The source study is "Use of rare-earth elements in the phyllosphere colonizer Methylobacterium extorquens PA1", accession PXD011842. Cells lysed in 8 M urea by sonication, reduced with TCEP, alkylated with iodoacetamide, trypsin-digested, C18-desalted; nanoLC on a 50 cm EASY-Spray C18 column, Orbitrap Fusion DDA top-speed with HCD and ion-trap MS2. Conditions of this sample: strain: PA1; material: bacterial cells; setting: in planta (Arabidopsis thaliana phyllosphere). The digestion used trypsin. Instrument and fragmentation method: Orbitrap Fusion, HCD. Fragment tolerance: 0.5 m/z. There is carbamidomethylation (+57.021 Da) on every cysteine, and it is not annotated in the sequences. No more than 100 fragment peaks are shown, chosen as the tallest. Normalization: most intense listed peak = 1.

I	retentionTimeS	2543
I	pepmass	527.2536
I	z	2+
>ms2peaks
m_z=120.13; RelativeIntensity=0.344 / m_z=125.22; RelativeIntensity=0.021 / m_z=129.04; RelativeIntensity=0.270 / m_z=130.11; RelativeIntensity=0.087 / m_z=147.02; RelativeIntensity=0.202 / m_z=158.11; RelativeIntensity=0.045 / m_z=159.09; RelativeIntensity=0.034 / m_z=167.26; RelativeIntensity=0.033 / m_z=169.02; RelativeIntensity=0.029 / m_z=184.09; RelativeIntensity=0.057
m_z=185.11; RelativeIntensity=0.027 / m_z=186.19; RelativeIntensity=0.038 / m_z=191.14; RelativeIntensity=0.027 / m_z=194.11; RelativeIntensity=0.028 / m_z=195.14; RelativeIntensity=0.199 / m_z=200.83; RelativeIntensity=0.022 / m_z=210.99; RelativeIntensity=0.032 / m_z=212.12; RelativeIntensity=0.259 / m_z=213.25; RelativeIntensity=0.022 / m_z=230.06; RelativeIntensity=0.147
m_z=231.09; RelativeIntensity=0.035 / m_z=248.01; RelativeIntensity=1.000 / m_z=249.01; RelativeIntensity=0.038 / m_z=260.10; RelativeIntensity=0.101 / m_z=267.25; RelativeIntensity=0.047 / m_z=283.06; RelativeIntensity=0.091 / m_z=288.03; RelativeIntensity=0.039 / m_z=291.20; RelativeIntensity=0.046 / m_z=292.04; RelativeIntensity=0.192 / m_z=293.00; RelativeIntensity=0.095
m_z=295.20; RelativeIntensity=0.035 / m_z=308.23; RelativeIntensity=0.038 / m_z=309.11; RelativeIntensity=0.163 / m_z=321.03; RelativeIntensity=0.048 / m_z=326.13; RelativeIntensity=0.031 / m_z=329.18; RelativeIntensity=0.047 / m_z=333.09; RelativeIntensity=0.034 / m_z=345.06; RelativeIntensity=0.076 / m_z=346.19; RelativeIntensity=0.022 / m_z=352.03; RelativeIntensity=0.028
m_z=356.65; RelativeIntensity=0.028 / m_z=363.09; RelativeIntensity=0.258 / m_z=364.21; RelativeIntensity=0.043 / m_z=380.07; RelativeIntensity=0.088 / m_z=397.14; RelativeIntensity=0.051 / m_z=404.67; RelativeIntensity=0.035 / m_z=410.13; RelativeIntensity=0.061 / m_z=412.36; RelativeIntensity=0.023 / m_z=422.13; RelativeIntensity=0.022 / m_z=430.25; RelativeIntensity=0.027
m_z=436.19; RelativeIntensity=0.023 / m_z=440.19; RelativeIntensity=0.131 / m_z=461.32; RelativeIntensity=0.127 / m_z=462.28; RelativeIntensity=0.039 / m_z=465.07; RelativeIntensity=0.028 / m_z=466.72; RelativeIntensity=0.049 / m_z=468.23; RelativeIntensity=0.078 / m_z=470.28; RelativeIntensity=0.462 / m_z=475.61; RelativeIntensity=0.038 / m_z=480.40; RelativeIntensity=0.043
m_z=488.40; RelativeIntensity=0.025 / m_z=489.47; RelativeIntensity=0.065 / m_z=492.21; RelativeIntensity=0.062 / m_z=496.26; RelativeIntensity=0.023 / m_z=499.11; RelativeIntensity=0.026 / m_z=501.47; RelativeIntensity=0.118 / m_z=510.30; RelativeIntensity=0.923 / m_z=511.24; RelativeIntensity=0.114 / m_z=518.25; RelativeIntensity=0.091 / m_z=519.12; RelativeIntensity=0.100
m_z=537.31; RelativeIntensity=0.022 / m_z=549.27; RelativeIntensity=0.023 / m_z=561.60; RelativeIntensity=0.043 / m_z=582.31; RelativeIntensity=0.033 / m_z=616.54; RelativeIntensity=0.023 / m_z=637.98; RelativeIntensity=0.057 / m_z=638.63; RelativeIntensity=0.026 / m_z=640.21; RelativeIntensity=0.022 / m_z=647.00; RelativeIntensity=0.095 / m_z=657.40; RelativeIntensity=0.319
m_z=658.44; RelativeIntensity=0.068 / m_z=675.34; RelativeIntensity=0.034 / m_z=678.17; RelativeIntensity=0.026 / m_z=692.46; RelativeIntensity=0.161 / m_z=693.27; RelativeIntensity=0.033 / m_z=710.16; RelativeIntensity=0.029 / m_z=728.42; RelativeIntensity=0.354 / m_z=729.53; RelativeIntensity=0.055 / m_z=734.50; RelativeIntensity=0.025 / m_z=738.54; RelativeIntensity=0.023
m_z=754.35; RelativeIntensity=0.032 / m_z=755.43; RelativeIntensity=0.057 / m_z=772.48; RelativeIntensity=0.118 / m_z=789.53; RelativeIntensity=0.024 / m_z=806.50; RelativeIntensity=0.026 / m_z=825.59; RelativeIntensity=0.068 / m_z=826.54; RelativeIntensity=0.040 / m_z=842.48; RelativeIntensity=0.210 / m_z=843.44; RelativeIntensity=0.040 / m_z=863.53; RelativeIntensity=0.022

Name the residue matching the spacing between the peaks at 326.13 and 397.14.
Delta = 71.01; match: alanine (A) (residue mass 71.04).

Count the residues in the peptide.
9 amino acid residues.

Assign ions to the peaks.
y(1) +K 147.02, y(2) +T 248.01, y(3) +D 363.09, y(4) +F 510.30, y(5) +F 657.40, y(6) +A 728.42, y(7) +N 842.48, y(8)++ +P 470.28, b(2) +NP 212.12, b(3) +N 326.13, b(4) +A 397.14, b(7) +FFD 806.50, y(1)-H2O 129.04, b(2)-H2O 194.11, b(2)-NH3 195.14, b(3)-H2O 308.23, b(3)-NH3 309.11, b(4)-NH3 380.07, a(2) 184.09, parent-H2O++ 518.25, imm(F) 120.13, y(3) M+1 364.21, y(4) M+1 511.24, y(5) M+1 658.44, y(6) M+1 729.53, y(7) M+1 843.44

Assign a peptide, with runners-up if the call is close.
* NPNAFFDTK, 99%

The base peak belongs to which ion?
The peak at m/z 248.01 belongs to y(2), i.e. the last 2 residues (TK), charge 1+.

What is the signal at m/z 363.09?
What appears at m/z 363.09 is y(3), namely the last 3 residues (DTK), charge 1+.

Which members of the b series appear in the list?
b2, b3, b4 and b7.